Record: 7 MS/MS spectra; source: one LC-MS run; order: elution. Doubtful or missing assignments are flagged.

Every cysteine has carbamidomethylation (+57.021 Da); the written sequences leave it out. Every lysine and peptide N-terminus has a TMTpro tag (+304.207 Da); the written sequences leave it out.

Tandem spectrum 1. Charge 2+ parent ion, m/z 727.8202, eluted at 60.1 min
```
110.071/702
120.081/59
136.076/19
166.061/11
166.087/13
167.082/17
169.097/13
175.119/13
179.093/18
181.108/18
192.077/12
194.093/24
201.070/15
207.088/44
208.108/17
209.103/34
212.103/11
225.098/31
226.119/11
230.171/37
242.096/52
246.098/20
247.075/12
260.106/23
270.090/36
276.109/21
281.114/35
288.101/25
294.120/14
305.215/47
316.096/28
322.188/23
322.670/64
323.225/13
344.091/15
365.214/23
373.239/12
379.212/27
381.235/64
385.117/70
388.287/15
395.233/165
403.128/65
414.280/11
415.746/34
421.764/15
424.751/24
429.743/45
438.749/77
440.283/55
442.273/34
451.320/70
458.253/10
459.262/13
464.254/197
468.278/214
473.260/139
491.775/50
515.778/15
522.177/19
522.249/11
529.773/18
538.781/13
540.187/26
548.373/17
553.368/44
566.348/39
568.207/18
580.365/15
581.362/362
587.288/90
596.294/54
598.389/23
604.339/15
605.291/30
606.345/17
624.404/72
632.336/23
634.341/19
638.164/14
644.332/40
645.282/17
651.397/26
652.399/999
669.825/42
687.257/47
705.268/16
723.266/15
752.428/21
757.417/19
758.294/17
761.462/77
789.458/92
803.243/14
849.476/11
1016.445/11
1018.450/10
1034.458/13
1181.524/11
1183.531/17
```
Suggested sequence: YLAHSS(ph)MDF
P(correct): 70%
Alternatives: YLAHS(ph)SMDF (confidence 30%)
Measured neutral mass: 1453.626 Da
Fragment ions (best match):
m/z 110.071: imm H
m/z 120.081: imm F
m/z 136.076: imm Y
m/z 166.087: y1
m/z 181.108: internal AH-28
m/z 207.088: internal HS-18
m/z 209.103: internal AH
m/z 225.098: internal HS
m/z 247.075: internal MD
m/z 281.114: y2
m/z 305.215: cleaved tag
m/z 322.188: internal LAH
m/z 395.233: b4(2+)
m/z 429.743: b5-18(2+)
m/z 438.749: b5(2+)
m/z 440.283: a1
m/z 468.278: b1
m/z 473.260: b6-98(2+)
m/z 522.249: b6(2+)
m/z 538.781: b7-98(2+)
m/z 553.368: a2
m/z 568.207: y5-98
m/z 581.362: b2
m/z 596.294: b8-98(2+)
m/z 624.404: a3
m/z 645.282: b8(2+)
m/z 652.399: b3
m/z 705.268: y6-98
m/z 761.462: a4
m/z 789.458: b4
m/z 803.243: y6

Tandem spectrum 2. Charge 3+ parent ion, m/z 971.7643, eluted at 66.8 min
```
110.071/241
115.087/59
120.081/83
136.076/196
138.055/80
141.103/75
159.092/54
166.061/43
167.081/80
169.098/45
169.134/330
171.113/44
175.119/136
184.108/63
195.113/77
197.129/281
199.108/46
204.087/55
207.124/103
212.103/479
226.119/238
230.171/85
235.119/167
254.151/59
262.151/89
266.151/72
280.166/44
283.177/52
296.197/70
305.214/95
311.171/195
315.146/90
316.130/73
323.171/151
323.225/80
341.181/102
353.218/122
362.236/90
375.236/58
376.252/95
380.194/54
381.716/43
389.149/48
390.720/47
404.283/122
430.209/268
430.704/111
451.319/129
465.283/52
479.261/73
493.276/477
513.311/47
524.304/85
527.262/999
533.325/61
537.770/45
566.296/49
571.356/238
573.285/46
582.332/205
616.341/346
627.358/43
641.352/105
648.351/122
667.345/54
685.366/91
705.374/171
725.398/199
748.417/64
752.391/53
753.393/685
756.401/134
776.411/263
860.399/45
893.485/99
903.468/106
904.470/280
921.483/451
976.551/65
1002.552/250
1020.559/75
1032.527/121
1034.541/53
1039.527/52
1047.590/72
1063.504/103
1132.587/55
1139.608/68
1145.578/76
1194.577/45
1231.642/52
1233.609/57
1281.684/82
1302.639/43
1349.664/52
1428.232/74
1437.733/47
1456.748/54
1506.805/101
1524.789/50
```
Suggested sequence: VEDGAQQCLDCGLCFAS(ph)PGSLSR isolated at M+2
P(correct): 99%
Explained intensity: 20%
Measured neutral mass: 2912.271 Da (M+2 peak)
Fragment ions:
m/z 120.081: imm F
m/z 175.119: y1
m/z 262.151: y2
m/z 305.214: cleaved tag
m/z 375.236: y3
m/z 404.283: b1
m/z 533.325: b2
m/z 616.341: y6
m/z 648.351: b3
m/z 685.366: y7-98
m/z 705.374: b4
m/z 748.417: a5
m/z 756.401: y8-98
m/z 776.411: b5
m/z 903.468: y9-98
m/z 904.470: b6
m/z 1032.527: b7
m/z 1063.504: y10-98
m/z 1233.609: y12-98

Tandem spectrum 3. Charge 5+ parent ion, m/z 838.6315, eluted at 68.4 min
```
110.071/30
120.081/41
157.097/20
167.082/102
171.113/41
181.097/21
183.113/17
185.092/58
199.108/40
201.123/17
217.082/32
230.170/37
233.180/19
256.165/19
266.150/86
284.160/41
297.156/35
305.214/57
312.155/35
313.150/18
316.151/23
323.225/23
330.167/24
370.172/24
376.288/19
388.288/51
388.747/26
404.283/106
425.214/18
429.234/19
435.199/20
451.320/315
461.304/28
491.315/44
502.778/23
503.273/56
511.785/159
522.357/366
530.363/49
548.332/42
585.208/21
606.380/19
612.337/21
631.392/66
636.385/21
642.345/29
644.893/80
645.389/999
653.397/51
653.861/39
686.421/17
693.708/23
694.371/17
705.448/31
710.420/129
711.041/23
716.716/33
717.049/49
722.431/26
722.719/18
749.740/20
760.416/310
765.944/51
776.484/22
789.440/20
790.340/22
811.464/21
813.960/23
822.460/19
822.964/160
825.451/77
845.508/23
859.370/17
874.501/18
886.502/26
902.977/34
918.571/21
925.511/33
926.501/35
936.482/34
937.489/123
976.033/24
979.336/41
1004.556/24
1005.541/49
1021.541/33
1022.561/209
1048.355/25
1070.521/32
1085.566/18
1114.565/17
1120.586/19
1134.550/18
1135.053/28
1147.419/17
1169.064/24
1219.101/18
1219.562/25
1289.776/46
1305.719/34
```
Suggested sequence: VSGPDPKPGSNCS(ph)PAQSVLSEVPSVPTNGMAK isolated at M+2
P(correct): 95%
Explained intensity: 76%
Measured neutral mass: 4188.121 Da (M+2 peak)
Fragment ions:
m/z 157.097: internal PS-28
m/z 167.082: internal PS-18
m/z 171.113: internal PT-28
m/z 181.097: internal PT-18
m/z 183.113: internal LS-18
m/z 185.092: internal PS
m/z 199.108: internal PT
m/z 201.123: internal LS
m/z 217.082: internal SE
m/z 266.150: internal VPS-18
m/z 284.160: internal VPS
m/z 297.156: internal PAQ
m/z 305.214: cleaved tag
m/z 312.155: internal LSE-18
m/z 313.150: internal PTN
m/z 316.151: internal SEV
m/z 330.167: internal LSE
m/z 370.172: internal PTNG
m/z 376.288: a1
m/z 404.283: b1
m/z 429.234: internal VLSE
m/z 451.320: y1
m/z 491.315: b2
m/z 502.778: y7-18(2+)
m/z 503.273: y7-17(2+)
m/z 511.785: y7(2+)
m/z 522.357: y2
m/z 530.363: internal PK
m/z 548.332: b3
m/z 636.385: b7-18(2+)
m/z 645.389: b4
m/z 653.397: y3
m/z 710.420: y4
m/z 722.431: b9(2+)
m/z 760.416: b5
m/z 765.944: b10(2+)
m/z 813.960: b11-18(2+)
m/z 822.964: b11(2+)
m/z 902.977: b12(2+)
m/z 925.511: y6
m/z 937.489: b13-98(2+)
m/z 1004.556: y7-18
m/z 1005.541: y7-17
m/z 1021.541: b15-98(2+)
m/z 1022.561: y7
m/z 1070.521: b15(2+)
m/z 1085.566: b16-98(2+)
m/z 1134.550: b16(2+)
m/z 1135.053: b16(2+) iso1
m/z 1169.064: b17-18(2+)
m/z 1289.776: b7
m/z 1305.719: y10

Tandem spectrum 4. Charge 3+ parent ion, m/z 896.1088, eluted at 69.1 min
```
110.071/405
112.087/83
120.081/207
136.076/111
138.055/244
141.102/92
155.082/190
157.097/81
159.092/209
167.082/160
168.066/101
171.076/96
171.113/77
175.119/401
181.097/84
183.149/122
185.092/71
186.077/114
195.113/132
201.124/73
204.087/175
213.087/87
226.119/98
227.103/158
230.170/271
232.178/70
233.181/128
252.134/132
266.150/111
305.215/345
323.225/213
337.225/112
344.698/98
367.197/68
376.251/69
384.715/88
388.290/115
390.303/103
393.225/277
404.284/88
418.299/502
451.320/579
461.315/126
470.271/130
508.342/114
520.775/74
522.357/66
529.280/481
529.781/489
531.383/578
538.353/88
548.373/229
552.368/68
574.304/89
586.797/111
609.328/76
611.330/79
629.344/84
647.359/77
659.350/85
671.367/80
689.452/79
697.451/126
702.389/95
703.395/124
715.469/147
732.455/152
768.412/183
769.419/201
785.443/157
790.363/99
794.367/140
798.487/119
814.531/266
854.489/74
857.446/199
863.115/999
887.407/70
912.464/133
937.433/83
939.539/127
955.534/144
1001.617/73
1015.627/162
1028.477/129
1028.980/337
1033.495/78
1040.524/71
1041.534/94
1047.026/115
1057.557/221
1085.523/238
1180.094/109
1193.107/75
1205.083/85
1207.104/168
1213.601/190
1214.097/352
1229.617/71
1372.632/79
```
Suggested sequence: LLPSVWS(ph)ESEDGAGSPPPYRR isolated at M+2
P(correct): 50%
Alternatives: LLPSVWSES(ph)EDGAGSPPPYRR isolated at M+2 (confidence 40%)
Measured neutral mass: 2685.305 Da (M+2 peak)
Fragment ions (best match):
m/z 112.087: imm R-17
m/z 136.076: imm Y
m/z 159.092: imm W
m/z 175.119: y1
m/z 305.215: cleaved tag
m/z 344.698: y5(2+)
m/z 384.715: y6-17(2+)
m/z 390.303: a1
m/z 393.225: y6(2+)
m/z 418.299: b1
m/z 529.280: y10(2+)
m/z 529.781: y10(2+) iso1
m/z 531.383: b2
m/z 574.304: y4-17
m/z 586.797: y11(2+)
m/z 611.330: internal PPPYR
m/z 671.367: y5-17
m/z 697.451: b4-18
m/z 715.469: b4
m/z 768.412: y6-17
m/z 769.419: y6-17 iso1
m/z 785.443: y6
m/z 814.531: b5
m/z 912.464: y8-17
m/z 1028.477: y19-98(2+)
m/z 1028.980: y19-98(2+) iso1
m/z 1040.524: y10-17
m/z 1041.534: y10-17 iso1
m/z 1057.557: y10

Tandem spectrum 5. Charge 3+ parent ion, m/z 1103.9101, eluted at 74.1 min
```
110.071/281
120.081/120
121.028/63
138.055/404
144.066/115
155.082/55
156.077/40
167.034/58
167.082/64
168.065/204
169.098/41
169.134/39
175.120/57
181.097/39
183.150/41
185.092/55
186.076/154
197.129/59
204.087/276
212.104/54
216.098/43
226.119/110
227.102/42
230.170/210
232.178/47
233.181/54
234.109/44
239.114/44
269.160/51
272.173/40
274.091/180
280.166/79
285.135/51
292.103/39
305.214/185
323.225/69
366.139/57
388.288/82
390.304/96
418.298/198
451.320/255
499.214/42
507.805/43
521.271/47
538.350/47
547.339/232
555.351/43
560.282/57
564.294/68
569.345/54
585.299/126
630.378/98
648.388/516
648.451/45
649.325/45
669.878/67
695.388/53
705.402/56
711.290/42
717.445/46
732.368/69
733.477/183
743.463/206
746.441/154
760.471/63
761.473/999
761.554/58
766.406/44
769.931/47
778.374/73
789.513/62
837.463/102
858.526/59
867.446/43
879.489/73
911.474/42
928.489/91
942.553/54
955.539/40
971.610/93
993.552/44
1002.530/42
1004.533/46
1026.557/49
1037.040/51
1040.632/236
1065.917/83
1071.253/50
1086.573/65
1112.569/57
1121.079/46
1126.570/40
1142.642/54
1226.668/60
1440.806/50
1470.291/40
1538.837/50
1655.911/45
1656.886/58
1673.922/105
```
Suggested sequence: LETLPLS(ph)PGSGAEPDTKPVFHTLTN
P(correct): 98%
Precursor mass error: -3.2 ppm
Explained intensity: 51%
Measured neutral mass: 3308.708 Da
Fragment ions:
m/z 110.071: imm H
m/z 120.081: imm F
m/z 155.082: internal PG
m/z 169.134: internal PV-28
m/z 197.129: internal PV
m/z 216.098: y2-18
m/z 227.102: internal EP
m/z 234.109: y2
m/z 239.114: internal HT
m/z 285.135: internal FH
m/z 305.214: cleaved tag
m/z 390.304: a1
m/z 418.298: b1
m/z 499.214: internal PGSGAE
m/z 547.339: b2
m/z 585.299: y5
m/z 630.378: b3-18
m/z 648.388: b3
m/z 695.388: internal PVFHTL
m/z 732.368: y6
m/z 733.477: a4
m/z 743.463: b4-18
m/z 746.441: internal PDTK
m/z 761.473: b4
m/z 837.463: y12(2+)
m/z 858.526: b5
m/z 928.489: y8
m/z 942.553: internal PDTKPV
m/z 971.610: b6
m/z 1040.632: b7-98
m/z 1071.253: precursor-98(3+)
m/z 1086.573: y18(2+)
m/z 1121.079: y19-98(2+)
m/z 1142.642: b17-98(2+)
m/z 1655.911: y12-18
m/z 1656.886: y12-17
m/z 1673.922: y12

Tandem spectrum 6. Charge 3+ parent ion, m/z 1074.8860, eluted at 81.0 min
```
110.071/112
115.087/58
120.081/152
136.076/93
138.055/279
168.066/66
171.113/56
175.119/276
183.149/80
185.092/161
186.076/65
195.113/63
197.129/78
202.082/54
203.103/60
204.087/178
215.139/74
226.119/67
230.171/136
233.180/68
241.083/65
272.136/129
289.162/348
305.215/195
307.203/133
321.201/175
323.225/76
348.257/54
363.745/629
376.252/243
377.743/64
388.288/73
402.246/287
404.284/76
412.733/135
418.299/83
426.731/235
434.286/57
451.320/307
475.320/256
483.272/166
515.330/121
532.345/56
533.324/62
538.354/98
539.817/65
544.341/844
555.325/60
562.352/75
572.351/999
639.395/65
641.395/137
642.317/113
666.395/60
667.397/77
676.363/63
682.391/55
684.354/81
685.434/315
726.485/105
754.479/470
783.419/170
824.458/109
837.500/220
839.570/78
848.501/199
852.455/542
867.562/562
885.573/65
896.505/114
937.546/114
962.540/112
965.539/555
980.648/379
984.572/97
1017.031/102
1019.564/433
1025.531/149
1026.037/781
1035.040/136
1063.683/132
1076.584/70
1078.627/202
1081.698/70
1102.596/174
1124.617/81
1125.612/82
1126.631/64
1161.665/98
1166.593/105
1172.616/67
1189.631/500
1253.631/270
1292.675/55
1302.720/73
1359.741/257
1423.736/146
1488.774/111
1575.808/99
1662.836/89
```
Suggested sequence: AVS(ph)PLLLTTTNSSEGLSM(ox)GNYIGLINR isolated at M+1
P(correct): 85%
Alternatives: AVS(ph)PLLLTTTN(deam)SSEGLSM(ox)GNYIGLINR (confidence 10%)
Explained intensity: 61%
Measured neutral mass: 3221.636 Da (M+1 peak)
Fragment ions (best match):
m/z 136.076: imm Y
m/z 171.113: internal GL
m/z 175.119: y1
m/z 185.092: internal TT-18
m/z 197.129: internal LT-18
m/z 202.082: internal NS
m/z 203.103: internal TT
m/z 215.139: internal LT
m/z 272.136: y2-17
m/z 289.162: y2
m/z 305.215: cleaved tag
m/z 348.257: a1
m/z 376.252: b1
m/z 402.246: y3
m/z 475.320: b2
m/z 515.330: y4
m/z 544.341: b3-98
m/z 555.325: y5-17
m/z 572.351: y5
m/z 641.395: b4-98
m/z 642.317: b3
m/z 685.434: y6
m/z 754.479: b5-98
m/z 824.458: a5
m/z 848.501: y7
m/z 852.455: b5
m/z 867.562: b6-98
m/z 937.546: a6
m/z 962.540: y8
m/z 965.539: b6
m/z 980.648: b7-98
m/z 1019.564: y9
m/z 1078.627: b7
m/z 1081.698: b8-98
m/z 1102.596: y10-64
m/z 1161.665: b8-18
m/z 1166.593: y10
m/z 1189.631: y11-64
m/z 1253.631: y11
m/z 1302.720: y12-64
m/z 1359.741: y13-64
m/z 1423.736: y13
m/z 1488.774: y14-64
m/z 1575.808: y15-64
m/z 1662.836: y16-64

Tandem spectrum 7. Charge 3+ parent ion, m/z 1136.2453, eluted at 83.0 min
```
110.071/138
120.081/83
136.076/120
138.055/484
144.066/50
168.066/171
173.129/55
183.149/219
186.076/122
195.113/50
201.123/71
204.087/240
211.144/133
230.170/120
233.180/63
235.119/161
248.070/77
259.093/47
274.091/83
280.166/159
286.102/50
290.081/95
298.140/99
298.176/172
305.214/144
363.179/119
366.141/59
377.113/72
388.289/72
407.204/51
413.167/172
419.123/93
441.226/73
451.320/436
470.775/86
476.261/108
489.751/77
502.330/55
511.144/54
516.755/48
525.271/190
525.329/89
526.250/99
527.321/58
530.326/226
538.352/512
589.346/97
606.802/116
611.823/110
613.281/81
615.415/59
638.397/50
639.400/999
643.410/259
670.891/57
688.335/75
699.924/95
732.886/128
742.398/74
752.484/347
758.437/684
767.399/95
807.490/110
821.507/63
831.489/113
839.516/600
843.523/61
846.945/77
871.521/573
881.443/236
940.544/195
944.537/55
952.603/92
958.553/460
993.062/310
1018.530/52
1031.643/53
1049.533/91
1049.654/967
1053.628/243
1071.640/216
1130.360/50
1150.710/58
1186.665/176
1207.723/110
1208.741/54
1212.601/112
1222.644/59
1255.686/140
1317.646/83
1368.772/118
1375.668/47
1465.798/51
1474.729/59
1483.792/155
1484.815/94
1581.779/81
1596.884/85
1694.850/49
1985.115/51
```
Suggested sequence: PQLDLSIDS(ph)LDLSCEEGTPLSITSK
P(correct): 99%
Precursor mass error: +0.5 ppm
Explained intensity: 62%
Measured neutral mass: 3405.714 Da
Fragment ions:
m/z 173.129: internal LS-28
m/z 183.149: internal PL-28
m/z 201.123: internal LS
m/z 211.144: internal PL
m/z 248.070: internal SC
m/z 259.093: internal EE
m/z 280.166: internal PLS-18
m/z 290.081: internal CE
m/z 298.176: internal PLS
m/z 305.214: cleaved tag
m/z 377.113: internal SCE
m/z 419.123: internal CEE
m/z 451.320: y1
m/z 502.330: a2
m/z 511.144: internal DS(ph)LD
m/z 525.329: y7(2+)
m/z 530.326: b2
m/z 538.352: y2
m/z 615.415: a3
m/z 639.400: y3
m/z 643.410: b3
m/z 752.484: y4
m/z 758.437: b4
m/z 821.507: y5-18
m/z 839.516: y5
m/z 843.523: a5
m/z 871.521: b5
m/z 940.544: b6-18
m/z 952.603: y6
m/z 958.553: b6
m/z 1018.530: y16-18(2+)
m/z 1031.643: y7-18
m/z 1049.654: y7
m/z 1053.628: b7-18
m/z 1071.640: b7
m/z 1150.710: y8
m/z 1186.665: b8
m/z 1207.723: y9
m/z 1255.686: b9-98
m/z 1368.772: b10-98
m/z 1465.798: y11
m/z 1483.792: b11-98
m/z 1581.779: b11
m/z 1596.884: b12-98
m/z 1694.850: b12

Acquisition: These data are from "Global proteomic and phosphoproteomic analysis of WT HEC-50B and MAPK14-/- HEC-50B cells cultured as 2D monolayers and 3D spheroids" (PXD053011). The analysed material came from Homo sapiens. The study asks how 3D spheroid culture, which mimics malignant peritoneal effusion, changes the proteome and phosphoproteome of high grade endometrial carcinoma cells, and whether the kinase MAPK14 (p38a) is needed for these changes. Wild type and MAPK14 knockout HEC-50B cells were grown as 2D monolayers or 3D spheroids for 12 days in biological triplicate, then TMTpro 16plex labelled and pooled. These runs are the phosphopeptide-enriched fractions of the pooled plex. Sample conditions: strain: HEC-50B; material: cells; time: 12 days culture; extract: phosphopeptides (Fe-NTA enrichment); mixed conditions: wild type and MAPK14 knockout, 2D monolayer and 3D spheroid; fraction: 1. The digest was prepared with trypsin. Instrument: Orbitrap Exploris 480, HCD.